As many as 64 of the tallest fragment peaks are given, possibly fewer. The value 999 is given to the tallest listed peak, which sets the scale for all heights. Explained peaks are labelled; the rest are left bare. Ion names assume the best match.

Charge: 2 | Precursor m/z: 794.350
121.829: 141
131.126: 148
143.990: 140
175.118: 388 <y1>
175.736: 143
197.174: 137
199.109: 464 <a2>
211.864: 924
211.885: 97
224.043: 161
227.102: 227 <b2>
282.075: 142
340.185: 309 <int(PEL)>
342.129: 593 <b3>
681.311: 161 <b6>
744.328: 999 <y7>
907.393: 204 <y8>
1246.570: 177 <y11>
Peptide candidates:
  PEDPELYPGGENDR - 90%
Elemental formula: C67H98N18O27
Calculated monoisotopic mass: 1586.6849 Da
Intensity explained: 63%
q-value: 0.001
Protein match: Alanine--tRNA ligase (alaS, O34526)
Taxon: Bacillus subtilis
Precursor neutral mass: 1586.685 Da
Termini: one end was not made by the enzyme
Order not fixed by the main ion series: P1-E2, P4-L6, P8-D13

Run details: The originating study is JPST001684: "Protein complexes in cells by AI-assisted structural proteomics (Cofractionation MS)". Sample from Bacillus subtilis subsp. subtilis str. 168. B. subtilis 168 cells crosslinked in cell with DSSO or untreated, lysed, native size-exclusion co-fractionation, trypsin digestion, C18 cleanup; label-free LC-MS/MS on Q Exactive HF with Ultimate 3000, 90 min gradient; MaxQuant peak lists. Experimental condition: strain: 168. Digestion: trypsin.